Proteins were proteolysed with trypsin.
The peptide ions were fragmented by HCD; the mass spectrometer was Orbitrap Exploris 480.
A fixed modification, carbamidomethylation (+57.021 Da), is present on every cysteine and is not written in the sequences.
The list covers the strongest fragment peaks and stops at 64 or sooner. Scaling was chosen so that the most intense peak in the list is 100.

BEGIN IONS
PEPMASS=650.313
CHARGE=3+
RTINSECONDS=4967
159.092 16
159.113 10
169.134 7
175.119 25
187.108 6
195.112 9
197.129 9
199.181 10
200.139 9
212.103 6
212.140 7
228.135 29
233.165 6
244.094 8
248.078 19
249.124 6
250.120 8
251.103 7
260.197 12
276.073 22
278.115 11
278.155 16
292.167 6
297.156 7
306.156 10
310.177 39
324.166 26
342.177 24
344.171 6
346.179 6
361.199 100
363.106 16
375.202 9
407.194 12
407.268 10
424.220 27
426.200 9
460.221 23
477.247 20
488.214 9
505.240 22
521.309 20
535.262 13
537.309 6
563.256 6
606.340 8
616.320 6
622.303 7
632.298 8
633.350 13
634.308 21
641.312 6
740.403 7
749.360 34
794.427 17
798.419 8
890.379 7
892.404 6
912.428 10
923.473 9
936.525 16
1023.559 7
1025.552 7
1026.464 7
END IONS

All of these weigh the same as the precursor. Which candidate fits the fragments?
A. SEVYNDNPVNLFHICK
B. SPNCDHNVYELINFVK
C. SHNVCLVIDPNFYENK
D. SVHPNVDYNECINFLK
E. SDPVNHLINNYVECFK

D, that is, SVHPNVDYNECINFLK.

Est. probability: 0.99
Ion assignments:
- b(7), 749.360
- b(3), 324.166
- y(4), 521.309
- y(6), 794.427
- b(5), 535.262
- y(2), 260.197
- b(3)-H2O, 306.156
- b(8), 912.428
- a(2), 159.113
- y(3), 407.268
- int(PNVD), 426.200
- y(7), 923.473
- int(INF), 375.202
- b(9), 1026.464
- b(6)-H2O, 616.320
- b(2), 187.108